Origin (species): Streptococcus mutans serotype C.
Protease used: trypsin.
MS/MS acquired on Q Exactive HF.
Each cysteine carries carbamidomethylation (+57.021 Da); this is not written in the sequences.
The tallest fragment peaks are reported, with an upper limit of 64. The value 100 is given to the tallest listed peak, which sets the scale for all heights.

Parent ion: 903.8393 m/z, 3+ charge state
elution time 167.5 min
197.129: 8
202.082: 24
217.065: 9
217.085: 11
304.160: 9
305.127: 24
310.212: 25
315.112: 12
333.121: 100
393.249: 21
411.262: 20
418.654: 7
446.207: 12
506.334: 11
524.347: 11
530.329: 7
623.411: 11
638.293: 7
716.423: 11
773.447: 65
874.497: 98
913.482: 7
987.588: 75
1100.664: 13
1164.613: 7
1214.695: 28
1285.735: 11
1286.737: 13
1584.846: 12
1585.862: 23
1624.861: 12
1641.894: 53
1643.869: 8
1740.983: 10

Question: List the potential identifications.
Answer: NSMIPVLTLVGPMAANLLTGSVLIER (99%)

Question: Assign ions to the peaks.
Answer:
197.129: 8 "internal PV"
202.082: 24 "b2"
217.065: 9 "none"
217.085: 11 "none"
304.160: 9 "y2"
305.127: 24 "a3"
310.212: 25 "internal IPV"
315.112: 12 "b3-H2O"
333.121: 100 "b3"
393.249: 21 "none"
411.262: 20 "internal PVLT"
418.654: 7 "none"
446.207: 12 "b4"
506.334: 11 "none"
524.347: 11 "internal PVLTL"
530.329: 7 "y4"
623.411: 11 "internal PVLTLV"
638.293: 7 "none"
716.423: 11 "y6"
773.447: 65 "y7"
874.497: 98 "y8"
913.482: 7 "none"
987.588: 75 "y9"
1100.664: 13 "y10"
1164.613: 7 "none"
1214.695: 28 "y11"
1285.735: 11 "y12"
1286.737: 13 "y12 M+1"
1584.846: 12 "none"
1585.862: 23 "none"
1624.861: 12 "y16-NH3"
1641.894: 53 "y16"
1643.869: 8 "none"
1740.983: 10 "y17"

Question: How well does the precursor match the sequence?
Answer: The calculated m/z is 903.8396, so the error is -0.3 ppm.

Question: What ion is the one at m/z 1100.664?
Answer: The ion y10 accounts for m/z 1100.664: the last 10 residues (LLTGSVLIER), charge 1+.

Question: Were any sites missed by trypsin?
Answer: No.

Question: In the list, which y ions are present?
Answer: y2, y4, y6, y7, y8, y9, y10, y11, y12, y16 and y17.